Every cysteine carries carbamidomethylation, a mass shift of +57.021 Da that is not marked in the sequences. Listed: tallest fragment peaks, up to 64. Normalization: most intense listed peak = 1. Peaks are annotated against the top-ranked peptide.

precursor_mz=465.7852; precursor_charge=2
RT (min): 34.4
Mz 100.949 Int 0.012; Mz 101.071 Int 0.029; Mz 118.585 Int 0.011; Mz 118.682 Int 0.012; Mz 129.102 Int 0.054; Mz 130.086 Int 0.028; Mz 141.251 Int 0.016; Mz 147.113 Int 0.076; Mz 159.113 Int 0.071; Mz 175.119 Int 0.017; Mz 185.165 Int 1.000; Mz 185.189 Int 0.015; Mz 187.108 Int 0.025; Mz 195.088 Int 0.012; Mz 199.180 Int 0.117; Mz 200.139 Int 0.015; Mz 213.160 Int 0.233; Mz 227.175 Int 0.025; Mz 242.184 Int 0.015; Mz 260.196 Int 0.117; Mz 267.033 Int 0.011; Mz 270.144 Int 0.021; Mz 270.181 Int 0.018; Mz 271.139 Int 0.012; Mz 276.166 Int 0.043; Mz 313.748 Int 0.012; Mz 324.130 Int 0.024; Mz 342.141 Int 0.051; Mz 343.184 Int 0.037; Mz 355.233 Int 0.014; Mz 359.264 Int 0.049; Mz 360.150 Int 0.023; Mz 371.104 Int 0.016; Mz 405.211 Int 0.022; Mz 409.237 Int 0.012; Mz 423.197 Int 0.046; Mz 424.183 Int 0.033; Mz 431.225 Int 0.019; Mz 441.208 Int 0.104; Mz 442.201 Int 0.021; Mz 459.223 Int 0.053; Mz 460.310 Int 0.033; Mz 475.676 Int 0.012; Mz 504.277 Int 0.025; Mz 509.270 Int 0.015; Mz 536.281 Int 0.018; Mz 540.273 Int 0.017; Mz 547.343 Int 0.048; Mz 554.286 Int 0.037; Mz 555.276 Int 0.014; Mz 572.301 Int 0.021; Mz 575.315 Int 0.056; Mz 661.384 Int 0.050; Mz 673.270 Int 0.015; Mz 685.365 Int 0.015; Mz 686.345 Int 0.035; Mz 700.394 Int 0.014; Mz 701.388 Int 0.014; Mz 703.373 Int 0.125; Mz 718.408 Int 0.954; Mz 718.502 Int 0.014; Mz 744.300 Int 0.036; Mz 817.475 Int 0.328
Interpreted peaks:
m/z 129.102: y1-H2O
m/z 130.086: y1-NH3
m/z 147.113: y1
m/z 185.165: a2
m/z 213.160: b2
m/z 242.184: a3
m/z 260.196: y2
m/z 270.181: b3
m/z 271.139: int(VGN)
m/z 359.264: y3
m/z 360.150: int(GNST)
m/z 409.237: y8²⁺
m/z 460.310: y4
m/z 547.343: y5
m/z 554.286: b6-H2O
m/z 555.276: b6-NH3
m/z 572.301: b6
m/z 661.384: y6
m/z 700.394: y7-H2O
m/z 701.388: y7-NH3
m/z 718.408: y7
m/z 817.475: y8
First choice: IVGNSTVLK (99%)
PTMs: none; Formula: C41H75N11O13; Precursor error: +1.4 ppm; Backbone bonds with an ion: 8 of 8; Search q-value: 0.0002

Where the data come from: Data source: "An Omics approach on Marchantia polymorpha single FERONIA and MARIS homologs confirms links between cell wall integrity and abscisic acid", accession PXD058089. The sample was prepared from Marchantia polymorpha. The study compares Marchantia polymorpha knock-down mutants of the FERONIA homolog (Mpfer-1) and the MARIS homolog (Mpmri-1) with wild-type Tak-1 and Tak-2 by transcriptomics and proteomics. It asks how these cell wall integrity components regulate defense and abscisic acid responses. Digestion was done with trypsin. The instrument was Q Exactive Plus, and the fragmentation method was HCD.